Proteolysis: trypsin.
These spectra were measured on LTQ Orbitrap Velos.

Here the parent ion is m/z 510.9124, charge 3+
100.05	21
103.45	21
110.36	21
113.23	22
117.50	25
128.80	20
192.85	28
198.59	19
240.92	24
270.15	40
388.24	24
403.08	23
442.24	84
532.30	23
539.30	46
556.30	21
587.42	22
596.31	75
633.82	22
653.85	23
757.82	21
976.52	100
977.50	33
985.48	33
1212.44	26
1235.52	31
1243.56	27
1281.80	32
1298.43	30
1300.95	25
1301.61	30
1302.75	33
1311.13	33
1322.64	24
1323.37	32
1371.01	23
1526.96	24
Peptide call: DGTSGHP[Oxidation]GPIGPP[Oxidation]GPR
P(correct): 35%
Lower-ranked matches: -
Neutral mass: 1529.715 Da
Marked peaks:
100.05	21 "?"
103.45	21 "?"
110.36	21 "?"
113.23	22 "?"
117.50	25 "?"
128.80	20 "?"
192.85	28 "?"
198.59	19 "?"
240.92	24 "?"
270.15	40 "y5^2"
388.24	24 "?"
403.08	23 "?"
442.24	84 "y4"
532.30	23 "?"
539.30	46 "y5"
556.30	21 "?"
587.42	22 "?"
596.31	75 "y6"
633.82	22 "?"
653.85	23 "?"
757.82	21 "?"
976.52	100 "y10"
977.50	33 "?"
985.48	33 "?"
1212.44	26 "?"
1235.52	31 "?"
1243.56	27 "?"
1281.80	32 "?"
1298.43	30 "?"
1300.95	25 "?"
1301.61	30 "?"
1302.75	33 "?"
1311.13	33 "?"
1322.64	24 "?"
1323.37	32 "?"
1371.01	23 "?"
1526.96	24 "?"